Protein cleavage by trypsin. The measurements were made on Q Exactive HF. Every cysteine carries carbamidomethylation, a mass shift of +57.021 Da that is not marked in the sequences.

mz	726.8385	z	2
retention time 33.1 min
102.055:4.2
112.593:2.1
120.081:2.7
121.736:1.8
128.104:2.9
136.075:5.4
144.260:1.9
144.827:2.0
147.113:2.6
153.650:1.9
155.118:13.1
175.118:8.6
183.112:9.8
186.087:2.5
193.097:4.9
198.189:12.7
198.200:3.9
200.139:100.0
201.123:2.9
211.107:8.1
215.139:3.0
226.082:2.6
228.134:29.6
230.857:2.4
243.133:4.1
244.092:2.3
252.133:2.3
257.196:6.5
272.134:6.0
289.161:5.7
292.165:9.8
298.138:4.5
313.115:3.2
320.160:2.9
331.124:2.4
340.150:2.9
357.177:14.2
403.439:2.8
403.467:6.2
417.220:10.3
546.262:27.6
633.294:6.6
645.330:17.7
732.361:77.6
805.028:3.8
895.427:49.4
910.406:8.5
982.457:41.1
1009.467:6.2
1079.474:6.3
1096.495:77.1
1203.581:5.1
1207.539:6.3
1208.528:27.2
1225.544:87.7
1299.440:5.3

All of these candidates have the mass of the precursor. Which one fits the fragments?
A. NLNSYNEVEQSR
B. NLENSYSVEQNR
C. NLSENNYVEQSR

B, i.e. NLENSYSVEQNR.

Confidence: 99%
Fragment ions: [(200.139, "a2"), (1225.544, "y10"), (732.361, "y6"), (1096.495, "y9"), (895.427, "y7"), (982.457, "y8"), (228.134, "b2"), (546.262, "y4"), (645.330, "y5"), (357.177, "b3"), (417.220, "y3"), (175.118, "y1"), (211.107, "b2-NH3"), (1079.474, "y9-NH3"), (1207.539, "y10-H2O"), (272.134, "y2-NH3"), (289.161, "y2"), (136.075, "imm. Y"), (102.055, "imm. E"), (243.133, "internal LE"), (313.115, "internal ENS-H2O"), (215.139, "internal LE-CO"), (340.150, "b3-NH3"), (226.082, "internal EN-H2O"), (331.124, "internal ENS"), (244.092, "internal EN")]